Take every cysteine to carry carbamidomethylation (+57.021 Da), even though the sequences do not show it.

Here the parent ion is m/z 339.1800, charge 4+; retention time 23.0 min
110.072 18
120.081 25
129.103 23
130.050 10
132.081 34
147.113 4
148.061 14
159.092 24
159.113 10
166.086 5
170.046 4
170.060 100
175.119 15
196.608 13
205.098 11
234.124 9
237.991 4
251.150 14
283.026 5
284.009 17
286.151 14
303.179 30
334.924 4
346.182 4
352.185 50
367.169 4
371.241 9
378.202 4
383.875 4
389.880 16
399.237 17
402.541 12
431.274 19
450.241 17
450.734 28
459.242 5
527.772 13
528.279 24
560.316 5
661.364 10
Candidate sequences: {"WLHQQTEKQR": "highly likely, 90%"}
PTMs: none; Monoisotopic mass: 1352.6949 Da; Matched intensity: 44%; Bond coverage: 8 of 9; Protein match: UDP-glucose:glycoprotein glucosyltransferase 1 (UGGT1, Q9NYU2); Location: 1324-1333; Order taken from the database: none
Assigned peaks:
110.072  H immonium
159.092  W immonium
175.119  y1
251.150  int. LH
286.151  y2-NH3
303.179  y2
334.924  prec-NH3++++
352.185  y8+++
389.880  y9+++
431.274  y3
450.241  y7-H2O++
450.734  y7-NH3++
459.242  y7++
527.772  y8++
560.316  y4
661.364  y5

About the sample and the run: This sample is of Homo sapiens origin. Cleaved with trypsin. Fragmentation method: HCD.